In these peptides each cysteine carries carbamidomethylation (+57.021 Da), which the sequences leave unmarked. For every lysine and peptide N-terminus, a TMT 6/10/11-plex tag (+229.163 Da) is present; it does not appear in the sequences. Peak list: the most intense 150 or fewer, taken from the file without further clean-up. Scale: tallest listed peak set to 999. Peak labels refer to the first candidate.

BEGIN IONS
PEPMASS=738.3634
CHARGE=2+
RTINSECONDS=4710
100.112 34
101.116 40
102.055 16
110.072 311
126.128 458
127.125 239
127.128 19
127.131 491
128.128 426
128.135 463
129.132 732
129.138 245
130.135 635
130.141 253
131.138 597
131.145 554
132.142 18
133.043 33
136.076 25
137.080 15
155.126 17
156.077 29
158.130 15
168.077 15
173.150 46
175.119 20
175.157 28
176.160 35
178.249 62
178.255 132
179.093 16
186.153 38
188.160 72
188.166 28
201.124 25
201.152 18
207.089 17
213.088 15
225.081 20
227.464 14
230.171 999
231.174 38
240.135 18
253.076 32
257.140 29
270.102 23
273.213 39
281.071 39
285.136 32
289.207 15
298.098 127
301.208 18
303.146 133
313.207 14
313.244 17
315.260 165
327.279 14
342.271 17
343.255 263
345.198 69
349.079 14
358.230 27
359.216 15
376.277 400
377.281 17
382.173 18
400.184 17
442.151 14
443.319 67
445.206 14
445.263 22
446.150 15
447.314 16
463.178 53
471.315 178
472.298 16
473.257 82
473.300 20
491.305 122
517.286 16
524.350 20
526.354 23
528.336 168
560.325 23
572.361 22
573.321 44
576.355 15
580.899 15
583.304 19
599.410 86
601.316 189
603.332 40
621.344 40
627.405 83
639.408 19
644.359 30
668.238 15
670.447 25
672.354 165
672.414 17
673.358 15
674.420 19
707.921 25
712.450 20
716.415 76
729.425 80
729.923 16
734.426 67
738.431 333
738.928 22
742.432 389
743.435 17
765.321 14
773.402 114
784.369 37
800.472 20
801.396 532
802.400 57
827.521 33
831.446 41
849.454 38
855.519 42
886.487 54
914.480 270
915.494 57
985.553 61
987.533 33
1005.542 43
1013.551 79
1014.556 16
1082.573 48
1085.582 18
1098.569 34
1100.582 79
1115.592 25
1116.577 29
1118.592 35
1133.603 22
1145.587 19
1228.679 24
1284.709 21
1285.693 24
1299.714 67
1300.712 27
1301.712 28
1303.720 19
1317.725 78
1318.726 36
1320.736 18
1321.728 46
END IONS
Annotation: y2 +HF (303.15); y3 +C (463.18); b1 +D (345.20); b2 +Q (473.26); b3 +Q (601.32); b4 +A (672.35); b5 +E (801.40); b6 +L (914.48); b7 +V (1013.55); y2-H2O (285.14); b3-H2O (583.30); b5-NH3 (784.37); a2 (445.26); a3 (573.32); a4 (644.36); a5 (773.40); a6 (886.49); a7 (985.55); E immonium (102.06); H immonium (110.07); C(cam) immonium (133.04); cleaved tag (230.17); tag reporter (126.13); tag reporter (127.13); tag reporter (127.13); tag reporter (127.13); tag reporter (128.13); tag reporter (128.14); tag reporter (129.13); tag reporter (129.14); tag reporter (130.14); tag reporter (130.14); tag reporter (131.14); tag reporter (131.15); tag reporter M+1 (132.14); cleaved tag M+1 (231.17); b4 M+1 (673.36); b5 M+1 (802.40); b7 M+1 (1014.56)
Putative IDs: {"DQQAELVCHF": "99%"}
Mods: only the fixed ones
Calculated monoisotopic mass: 1474.7078 Da
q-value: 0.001
From protein: 33 kDa chaperonin (hslO, B8FS68)
Organism: Desulfitobacterium hafniense
Neutral mass: 1474.712 Da
Specificity: one end was not made by the enzyme
Order not shown by the fragments: H9-F10

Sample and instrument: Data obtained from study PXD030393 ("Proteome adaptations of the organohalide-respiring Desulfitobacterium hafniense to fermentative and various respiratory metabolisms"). Species: Desulfitobacterium hafniense DCB-2. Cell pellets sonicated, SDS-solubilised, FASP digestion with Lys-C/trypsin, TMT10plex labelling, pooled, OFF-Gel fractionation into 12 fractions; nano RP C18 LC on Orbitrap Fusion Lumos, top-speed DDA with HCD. Recorded for this sample: strain: DCB-2; material: cells; extract: OFF-Gel peptide fraction; fraction: 01. Digestion of the proteins employed trypsin. The measurements used Orbitrap Fusion Lumos as the mass spectrometer and HCD for fragmentation.